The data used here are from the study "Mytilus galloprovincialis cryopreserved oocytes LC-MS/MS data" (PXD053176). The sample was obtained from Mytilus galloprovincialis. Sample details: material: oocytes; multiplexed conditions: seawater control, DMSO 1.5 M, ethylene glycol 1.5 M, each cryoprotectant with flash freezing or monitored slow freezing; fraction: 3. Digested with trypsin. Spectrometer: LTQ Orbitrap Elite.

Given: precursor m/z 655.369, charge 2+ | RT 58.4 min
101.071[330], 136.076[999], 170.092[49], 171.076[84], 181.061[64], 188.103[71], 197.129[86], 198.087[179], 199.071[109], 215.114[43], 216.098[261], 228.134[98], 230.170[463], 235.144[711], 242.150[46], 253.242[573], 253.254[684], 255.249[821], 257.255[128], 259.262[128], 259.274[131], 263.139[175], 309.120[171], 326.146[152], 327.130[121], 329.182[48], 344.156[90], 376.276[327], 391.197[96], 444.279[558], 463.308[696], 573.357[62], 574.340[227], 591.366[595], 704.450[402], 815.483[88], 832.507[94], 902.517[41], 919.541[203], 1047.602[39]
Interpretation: YVQSQLQSK[+229.1629]
Estimated confidence: confident, 99%
Mods: a TMT 6/10/11-plex tag on K9
Chemical formula: C55[13C]4H97N14[15N]O18
Theoretical neutral mass: 1308.7241 Da
Backbone bonds with an ion: 7 of 8
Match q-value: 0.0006
Protein: Vitellogenin (MGAL_10B083961, A0A8B6F3S5)
Location: 529-537
Precursor neutral mass: 1308.723 Da
Order not shown by the fragments: Y1-V2
Annotated peaks:
* 376.276 = y(1)
* 463.308 = y(2)
* 591.366 = y(3)
* 704.450 = y(4)
* 832.507 = y(5)
* 919.541 = y(6)
* 1047.602 = y(7)
* 263.139 = b(2)
* 391.197 = b(3)
* 573.357 = y(3)-H2O
* 574.340 = y(3)-NH3
* 815.483 = y(5)-NH3
* 902.517 = y(6)-NH3
* 235.144 = a(2)
* 188.103 = int(QS-CO)
* 198.087 = int(QS-H2O)
* 216.098 = int(QS)
* 228.134 = int(VQ)
* 242.150 = int(QL)
* 326.146 = int(QSQ-H2O)
* 329.182 = int(SQL)
* 344.156 = int(QSQ)
* 101.071 = immonium Q
* 136.076 = immonium Y
* 230.170 = cleaved tag